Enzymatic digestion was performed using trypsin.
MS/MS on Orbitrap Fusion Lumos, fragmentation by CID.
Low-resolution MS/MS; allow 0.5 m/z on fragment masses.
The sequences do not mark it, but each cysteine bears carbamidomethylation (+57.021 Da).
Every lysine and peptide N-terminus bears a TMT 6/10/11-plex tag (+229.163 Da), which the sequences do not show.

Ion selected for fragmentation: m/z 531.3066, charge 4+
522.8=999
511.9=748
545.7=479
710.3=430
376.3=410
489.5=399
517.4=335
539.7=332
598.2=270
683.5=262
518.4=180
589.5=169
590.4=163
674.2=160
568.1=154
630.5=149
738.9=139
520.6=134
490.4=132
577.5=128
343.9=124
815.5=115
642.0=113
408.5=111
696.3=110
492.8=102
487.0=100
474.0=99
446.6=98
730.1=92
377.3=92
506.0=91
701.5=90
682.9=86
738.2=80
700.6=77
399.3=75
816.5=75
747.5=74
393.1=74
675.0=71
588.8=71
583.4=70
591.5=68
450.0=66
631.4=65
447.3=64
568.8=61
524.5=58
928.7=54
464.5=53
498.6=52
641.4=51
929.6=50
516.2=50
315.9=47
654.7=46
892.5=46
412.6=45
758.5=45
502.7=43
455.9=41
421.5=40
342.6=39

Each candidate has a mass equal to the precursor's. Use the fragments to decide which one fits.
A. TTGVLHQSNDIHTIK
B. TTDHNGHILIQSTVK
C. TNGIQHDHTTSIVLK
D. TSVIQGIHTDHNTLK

Option: D; peptide: TSVIQGIHTDHNTLK. The b and y ion matches total 10 for A, 8 for B, 10 for C and 22 for D.

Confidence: secure
Fragment matches: 376.3: y1 | 377.3: y1 13C | 489.5: y2 | 490.4: y2 13C | 511.9: b12+++ | 517.4: b3 | 545.7: b13+++ | 590.4: y3 | 591.5: y3 13C | 598.2: y8++ or y14+++ | 630.5: b4 | 631.4: b4 13C | 641.4: b10++ | 682.9: y10++ | 710.3: b11++ | 758.5: b5 | 815.5: b6 | 816.5: b6 13C | 928.7: b7